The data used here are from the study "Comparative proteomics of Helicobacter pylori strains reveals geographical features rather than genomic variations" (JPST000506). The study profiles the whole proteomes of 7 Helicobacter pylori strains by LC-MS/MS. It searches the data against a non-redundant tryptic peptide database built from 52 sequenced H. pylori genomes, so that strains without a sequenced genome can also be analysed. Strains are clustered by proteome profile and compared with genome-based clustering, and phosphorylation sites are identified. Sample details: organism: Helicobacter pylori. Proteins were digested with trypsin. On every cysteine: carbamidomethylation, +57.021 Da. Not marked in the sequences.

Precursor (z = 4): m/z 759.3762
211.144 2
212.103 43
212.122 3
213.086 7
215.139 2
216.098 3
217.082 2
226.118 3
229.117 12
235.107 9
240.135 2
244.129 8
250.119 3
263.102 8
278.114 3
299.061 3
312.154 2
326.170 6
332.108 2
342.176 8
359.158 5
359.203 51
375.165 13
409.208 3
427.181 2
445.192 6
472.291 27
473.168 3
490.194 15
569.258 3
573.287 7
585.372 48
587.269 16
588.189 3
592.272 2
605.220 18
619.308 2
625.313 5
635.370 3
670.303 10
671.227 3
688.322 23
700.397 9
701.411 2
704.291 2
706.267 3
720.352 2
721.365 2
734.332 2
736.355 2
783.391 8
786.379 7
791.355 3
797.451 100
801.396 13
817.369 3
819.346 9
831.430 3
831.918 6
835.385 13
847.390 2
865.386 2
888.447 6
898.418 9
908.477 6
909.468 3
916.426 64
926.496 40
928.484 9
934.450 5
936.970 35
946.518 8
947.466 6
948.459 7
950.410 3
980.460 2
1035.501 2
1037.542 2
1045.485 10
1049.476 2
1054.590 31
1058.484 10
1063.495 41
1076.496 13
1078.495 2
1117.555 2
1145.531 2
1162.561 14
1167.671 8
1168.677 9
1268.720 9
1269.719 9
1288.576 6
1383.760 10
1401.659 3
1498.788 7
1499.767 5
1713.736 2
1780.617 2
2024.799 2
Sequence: DIDKDTIDFVPNYDDTLKEPDILPSR [confident, 99%]
Share of listed intensity explained: 80%
Bonds covered: 20 of 25
Protein's organism: Helicobacter pylori
Observed mass: 3033.476 Da
Assigned peaks: 211.144 is int. LP; 212.103 is int. PN; 213.086 is int. PD; 215.139 is int. TI; 217.082 is int. DT; 229.117 is b(2); 235.107 is int. DF-CO; 244.129 is int. DK; 250.119 is int. NY-CO; 263.102 is int. DF; 278.114 is int. NY; 326.170 is int. PDI; 332.108 is int. DDT; 342.176 is y(3)-NH3; 359.158 is int. DKD; 359.203 is y(3); 375.165 is int. PNY; 445.192 is int. DTID; 472.291 is y(4); 490.194 is int. PNYD; 569.258 is b(5)-H2O; 585.372 is y(5); 587.269 is b(5); 605.220 is int. PNYDD; 670.303 is b(6)-H2O; 688.322 is b(6); 700.397 is y(6); 706.267 is int. PNYDDT; 783.391 is b(7)-H2O; 797.451 is y(7); 801.396 is b(7); 817.369 is b(21)(3+); 831.430 is y(14)(2+); 888.447 is y(15)(2+); 898.418 is b(8)-H2O; 908.477 is y(8)-H2O; 909.468 is y(8)-NH3; 916.426 is b(8); 926.496 is y(8); 936.970 is y(16)(2+); 1035.501 is a(9); 1045.485 is b(9)-H2O; 1054.590 is y(9); 1063.495 is b(9); 1117.555 is y(19)(2+); 1145.531 is b(10)-NH3; 1162.561 is b(10); 1167.671 is y(10); 1168.677 is y(10) isotope; 1268.720 is y(11); 1269.719 is y(11) isotope; 1383.760 is y(12); 1498.788 is y(13)